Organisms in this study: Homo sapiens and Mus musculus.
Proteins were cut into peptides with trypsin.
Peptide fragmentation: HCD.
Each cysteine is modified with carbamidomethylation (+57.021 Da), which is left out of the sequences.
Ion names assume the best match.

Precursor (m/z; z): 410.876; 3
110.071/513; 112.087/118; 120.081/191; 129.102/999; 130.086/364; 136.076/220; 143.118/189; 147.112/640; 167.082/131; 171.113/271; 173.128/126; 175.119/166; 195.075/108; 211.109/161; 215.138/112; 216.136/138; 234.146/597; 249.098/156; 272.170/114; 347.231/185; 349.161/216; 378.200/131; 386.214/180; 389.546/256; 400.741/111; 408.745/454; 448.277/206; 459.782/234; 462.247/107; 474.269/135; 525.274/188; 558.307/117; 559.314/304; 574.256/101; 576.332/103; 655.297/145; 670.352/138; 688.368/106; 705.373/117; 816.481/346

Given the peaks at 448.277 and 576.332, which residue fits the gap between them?
Spacing 128.055 -> glutamine (Q), residue mass 128.059.

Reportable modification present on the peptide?
Yes, record oxidation on M1.

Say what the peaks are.
147.112 -> y1 +K, 234.146 -> y2 +S, 347.231 -> y3 +L, 448.277 -> y4 +T, 576.332 -> y5 +Q, 705.373 -> y6 +E, 655.297 -> b5, 129.102 -> y1-18, 130.086 -> y1-17, 216.136 -> y2-18, 559.314 -> y5-17, 349.161 -> b3-64, 462.247 -> b4-64, 389.546 -> parent-64(3+), 110.071 -> Imm-H

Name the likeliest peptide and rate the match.
M(+15.99)QHLEQTLSK
Confidence: high
Alternatives: none close

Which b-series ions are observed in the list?
b5.

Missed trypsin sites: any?
None.

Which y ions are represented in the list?
y1, y2, y3, y4, y5 and y6.

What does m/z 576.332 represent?
m/z: 576.332 | Ion: y5 | Description: the last 5 residues (QTLSK), charge 1+